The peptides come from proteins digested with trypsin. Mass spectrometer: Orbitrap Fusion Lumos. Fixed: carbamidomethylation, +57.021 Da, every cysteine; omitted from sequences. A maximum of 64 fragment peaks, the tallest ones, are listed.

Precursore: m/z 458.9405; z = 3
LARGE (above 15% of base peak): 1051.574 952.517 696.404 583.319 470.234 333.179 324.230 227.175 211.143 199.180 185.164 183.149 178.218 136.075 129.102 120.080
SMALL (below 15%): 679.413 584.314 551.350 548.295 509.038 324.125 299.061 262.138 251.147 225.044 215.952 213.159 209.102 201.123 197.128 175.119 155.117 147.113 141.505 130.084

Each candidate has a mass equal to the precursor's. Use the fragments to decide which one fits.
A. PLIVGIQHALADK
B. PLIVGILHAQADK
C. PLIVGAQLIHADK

It is C, PLIVGAQLIHADK. Matched fragment ions of the b and y series: 7 for A, 7 for B and 12 for C.

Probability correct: 0.99
Matched peaks: 147.113 [y1]; 262.138 [y2]; 333.179 [y3]; 470.234 [y4]; 583.319 [y5]; 696.404 [y6]; 952.517 [y9]; 1051.574 [y10]; 211.143 [b2]; 324.230 [b3]; 551.350 [b6]; 679.413 [b7]; 129.102 [y1-H2O]; 130.084 [y1-NH3]; 183.149 [a2]; 185.164 [int. IV-CO]; 199.180 [int. LI-CO]; 209.102 [int. HA]; 213.159 [int. IV]; 227.175 [int. LI]; 251.147 [int. IH]